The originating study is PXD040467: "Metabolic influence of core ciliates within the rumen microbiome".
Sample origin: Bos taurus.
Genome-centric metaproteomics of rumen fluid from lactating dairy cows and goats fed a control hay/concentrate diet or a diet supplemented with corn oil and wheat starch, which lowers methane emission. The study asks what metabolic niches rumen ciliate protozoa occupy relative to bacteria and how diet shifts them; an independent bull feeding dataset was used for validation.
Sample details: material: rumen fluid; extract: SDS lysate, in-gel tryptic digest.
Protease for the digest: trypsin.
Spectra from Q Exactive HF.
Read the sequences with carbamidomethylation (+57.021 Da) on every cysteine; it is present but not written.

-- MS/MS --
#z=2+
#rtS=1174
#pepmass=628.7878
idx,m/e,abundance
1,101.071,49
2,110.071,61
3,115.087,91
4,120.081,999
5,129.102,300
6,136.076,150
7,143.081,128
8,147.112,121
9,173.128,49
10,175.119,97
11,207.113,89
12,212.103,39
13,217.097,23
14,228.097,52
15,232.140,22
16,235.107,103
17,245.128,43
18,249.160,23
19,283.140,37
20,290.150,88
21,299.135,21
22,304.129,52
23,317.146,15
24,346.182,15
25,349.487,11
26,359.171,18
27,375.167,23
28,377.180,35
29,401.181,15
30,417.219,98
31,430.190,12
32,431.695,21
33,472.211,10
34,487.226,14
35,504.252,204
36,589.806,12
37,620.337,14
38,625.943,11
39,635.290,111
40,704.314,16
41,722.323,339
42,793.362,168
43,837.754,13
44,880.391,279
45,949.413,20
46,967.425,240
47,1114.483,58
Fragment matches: {"175.119": "y1 +R", "232.140": "y2 +G", "417.219": "y5 +GGA", "504.252": "y6 +S", "635.290": "y7 +M", "722.323": "y8 +S", "793.362": "y9 +A", "880.391": "y10 +S", "967.425": "y11 +S", "1114.483": "y12 +F", "143.081": "b2 +AA", "290.150": "b3 +F", "377.180": "b4 +S", "487.226": "y6-NH3", "704.314": "y8-H2O", "431.695": "y10-H2O^2", "949.413": "y11-H2O", "359.171": "b4-H2O", "115.087": "a2", "207.113": "internal FS-CO", "217.097": "internal FS-H2O", "235.107": "internal FS", "120.081": "immonium F"}
ID: AAFSSASMSGGAGR - high
Bonds covered: 10 of 13; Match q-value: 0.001; Organism: Bos taurus; Order not shown by the fragments: G10-A12